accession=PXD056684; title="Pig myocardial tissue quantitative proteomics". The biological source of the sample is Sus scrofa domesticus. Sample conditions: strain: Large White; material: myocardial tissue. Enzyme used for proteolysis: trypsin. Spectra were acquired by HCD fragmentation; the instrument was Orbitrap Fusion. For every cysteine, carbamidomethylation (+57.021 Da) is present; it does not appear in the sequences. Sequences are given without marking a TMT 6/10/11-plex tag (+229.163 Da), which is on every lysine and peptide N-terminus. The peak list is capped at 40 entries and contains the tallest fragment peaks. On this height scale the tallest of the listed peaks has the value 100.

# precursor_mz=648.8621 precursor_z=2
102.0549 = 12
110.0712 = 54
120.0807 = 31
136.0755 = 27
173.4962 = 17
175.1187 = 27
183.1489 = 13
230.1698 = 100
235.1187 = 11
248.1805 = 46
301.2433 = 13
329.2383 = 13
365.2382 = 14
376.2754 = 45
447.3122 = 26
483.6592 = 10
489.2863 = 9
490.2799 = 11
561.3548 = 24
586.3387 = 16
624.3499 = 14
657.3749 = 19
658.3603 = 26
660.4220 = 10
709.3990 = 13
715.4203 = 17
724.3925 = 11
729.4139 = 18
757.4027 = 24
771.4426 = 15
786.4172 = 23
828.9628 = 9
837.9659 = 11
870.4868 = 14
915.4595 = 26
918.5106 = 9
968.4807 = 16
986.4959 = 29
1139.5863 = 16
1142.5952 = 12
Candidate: VAEEIFFGR (very high, 99%)
Modifications: only the fixed ones; Calculated mass: 1295.7077 Da; Explained intensity: 31%; Backbone bonds with an ion: 5 of 8; Residues the ladder does not order: A2-E4, F7-G8
Fragment matches:
- 102.05: E immonium
- 120.08: F immonium
- 175.12: y1
- 230.17: cleaved tag
- 301.24: a1
- 329.24: b1
- 658.36: b4
- 771.44: b5
- 918.51: b6
- 968.48: y8